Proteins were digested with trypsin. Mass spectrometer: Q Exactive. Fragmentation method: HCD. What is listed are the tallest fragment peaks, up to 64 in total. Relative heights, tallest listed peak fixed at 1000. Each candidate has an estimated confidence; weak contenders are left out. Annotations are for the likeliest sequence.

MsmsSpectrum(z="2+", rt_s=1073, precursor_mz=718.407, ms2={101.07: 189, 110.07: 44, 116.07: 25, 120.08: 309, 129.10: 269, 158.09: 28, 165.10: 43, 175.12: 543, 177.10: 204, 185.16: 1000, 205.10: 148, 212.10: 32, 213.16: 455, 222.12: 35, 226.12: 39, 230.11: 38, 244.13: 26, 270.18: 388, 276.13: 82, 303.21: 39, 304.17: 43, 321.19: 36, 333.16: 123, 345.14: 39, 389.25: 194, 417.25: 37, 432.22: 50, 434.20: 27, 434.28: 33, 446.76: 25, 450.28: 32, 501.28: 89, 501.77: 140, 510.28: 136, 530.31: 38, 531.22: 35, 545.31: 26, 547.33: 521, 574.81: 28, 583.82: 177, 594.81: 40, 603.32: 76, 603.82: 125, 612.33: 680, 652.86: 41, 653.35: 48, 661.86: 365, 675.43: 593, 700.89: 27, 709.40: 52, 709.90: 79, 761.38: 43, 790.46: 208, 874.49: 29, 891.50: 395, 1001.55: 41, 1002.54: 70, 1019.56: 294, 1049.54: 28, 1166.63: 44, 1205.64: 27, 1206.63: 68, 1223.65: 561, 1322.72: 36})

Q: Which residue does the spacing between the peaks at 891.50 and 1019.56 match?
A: The residue mass of glutamine (Q) is 128.06, which matches the gap of 128.06.

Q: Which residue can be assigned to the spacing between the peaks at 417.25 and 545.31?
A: Peak-to-peak difference 128.06; matches glutamine (Q), residue mass 128.06.

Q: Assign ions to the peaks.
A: imm. Q at 101.07 | imm. F at 120.08 | y1-17 at 158.09 | y1 at 175.12 | GF-28 internal at 177.10 | a2 at 185.16 | GF internal at 205.10 | QT-18 internal at 212.10 | b2 at 213.16 | QT internal at 230.11 | DK internal at 244.13 | b3 at 270.18 | FQ internal at 276.13 | y2 at 303.21 | VGF internal at 304.17 | GFQ internal at 333.16 | QTD internal at 345.14 | a4 at 389.25 | b4 at 417.25 | VGFQ internal at 432.22 | GFQT internal at 434.20 | y3 at 450.28 | y8-18^2 at 501.28 | y8-17^2 at 501.77 | y8^2 at 510.28 | y4-17 at 530.31 | b5 at 545.31 | y4 at 547.33 | y9-18^2 at 574.81 | y9^2 at 583.82 | y10-18^2 at 603.32 | y10-17^2 at 603.82 | y10^2 at 612.33 | y11-18^2 at 652.86 | y11-17^2 at 653.35 | y11^2 at 661.86 | y5 at 675.43 | precursor-18^2 at 709.40 | precursor-17^2 at 709.90 | b7 at 761.38 | y6 at 790.46 | y7 at 891.50 | y8-18 at 1001.55 | y8-17 at 1002.54 | y8 at 1019.56 | y9 at 1166.63 | y10-18 at 1205.64 | y10-17 at 1206.63 | y10 at 1223.65 | y11 at 1322.72

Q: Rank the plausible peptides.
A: IVGFQTDKPFKR, 99%